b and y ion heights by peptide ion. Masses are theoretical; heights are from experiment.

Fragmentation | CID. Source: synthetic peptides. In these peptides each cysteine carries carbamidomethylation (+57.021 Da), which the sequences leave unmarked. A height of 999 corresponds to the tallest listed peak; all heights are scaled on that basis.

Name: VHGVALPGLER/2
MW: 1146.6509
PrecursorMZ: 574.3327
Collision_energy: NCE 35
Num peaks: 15
175.1190 20 y1
237.1346 420 b2
294.1561 130 b3
366.2136 10 b8^2
393.2245 180 b4
464.2616 130 b5
474.2671 20 y4
524.7985 420 y10^2
571.3198 20 y5
674.3984 20 b7
684.4039 160 y6
755.4410 420 y7
854.5094 100 y8
911.5309 999 y9
973.5466 20 b10

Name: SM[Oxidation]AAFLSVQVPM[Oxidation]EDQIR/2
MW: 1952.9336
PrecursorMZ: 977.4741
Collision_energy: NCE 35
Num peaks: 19
416.2616 10 y3
524.2173 20 b5
531.2885 20 y4
637.3014 50 b6
660.3311 20 y5
724.3334 20 b7
807.3665 10 y6
823.4019 50 b8
904.4193 999 y7
933.9581 60 y16^2
951.4604 80 b9
1003.4877 230 y8
1050.5288 330 b10
1131.5463 240 y9
1230.6147 80 y10
1317.6467 170 y11
1430.7308 70 y12
1577.7992 30 y13
1779.8292 20 b16

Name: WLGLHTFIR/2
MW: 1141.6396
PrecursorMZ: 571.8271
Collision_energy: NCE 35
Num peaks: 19
175.1190 100 y1
288.2030 40 y2
300.1707 140 b2
337.1927 90 y5^2
357.1921 160 b3
393.7347 10 y6^2
422.2454 400 y7^2
435.2714 80 y3
470.2762 90 b4
478.7874 200 y8^2
536.3191 300 y4
607.3351 100 b5
673.3780 529 y5
708.3828 40 b6
786.4621 90 y6
843.4835 999 y7
855.4512 20 b7
956.5676 70 y8
968.5353 60 b8